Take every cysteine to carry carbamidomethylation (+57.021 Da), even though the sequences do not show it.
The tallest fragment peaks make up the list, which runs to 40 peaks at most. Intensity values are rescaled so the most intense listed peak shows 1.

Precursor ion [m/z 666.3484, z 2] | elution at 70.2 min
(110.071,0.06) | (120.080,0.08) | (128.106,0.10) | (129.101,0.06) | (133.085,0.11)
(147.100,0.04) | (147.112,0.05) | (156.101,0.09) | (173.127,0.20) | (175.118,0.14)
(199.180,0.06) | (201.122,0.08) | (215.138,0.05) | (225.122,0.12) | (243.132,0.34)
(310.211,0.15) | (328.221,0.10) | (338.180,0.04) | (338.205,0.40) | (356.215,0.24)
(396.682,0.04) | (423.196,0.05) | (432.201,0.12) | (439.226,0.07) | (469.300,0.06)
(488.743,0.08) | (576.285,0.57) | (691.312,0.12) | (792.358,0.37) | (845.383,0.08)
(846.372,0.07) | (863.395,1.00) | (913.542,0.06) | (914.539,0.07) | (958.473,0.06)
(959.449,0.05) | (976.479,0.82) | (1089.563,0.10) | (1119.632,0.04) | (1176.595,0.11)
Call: [+42.0106]-LSIIATDHTYR
Certainty: 99%
Could also be: none
Modifications: acetylation on the N-terminus; Molecular formula: C59H94N16O19; Calculated monoisotopic mass: 1330.6881 Da; Error: -4.4 ppm; Explained intensity: 89%; Observed mass: 1330.682 Da
Assigned peaks:
- y_7, 863.395
- y_8, 976.479
- y_4, 576.285
- b_3-H2O, 338.205
- y_6, 792.358
- b_2, 243.132
- b_3, 356.215
- SI-CO internal, 173.127
- y_1, 175.118
- y_5, 691.312
- b_2-H2O, 225.122
- y_7++, 432.201
- y_10, 1176.595
- a_3, 328.221
- y_9, 1089.563
- a_1, 128.106
- b_1, 156.101
- SI internal, 201.122
- y_7-H2O, 845.383
- y_8++, 488.743
- y_7-NH3, 846.372
- y_3, 439.226
- b_4, 469.300
- y_8-H2O, 958.473
- imm H, 110.071
- y_8-NH3, 959.449
- y_7-H2O++, 423.196
- a_2, 215.138
- y_6++, 396.682
- y_2, 338.180

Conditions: Source organism: Homo sapiens. Sample conditions: clinical group: histologically normal; time: adult; material: ovary; extract: SDS-PAGE gel protein fractionation; method: gel fractionation, LTQ Orbitrap Elite; fraction: 07. Proteolysis: trypsin. The fragments were produced by HCD.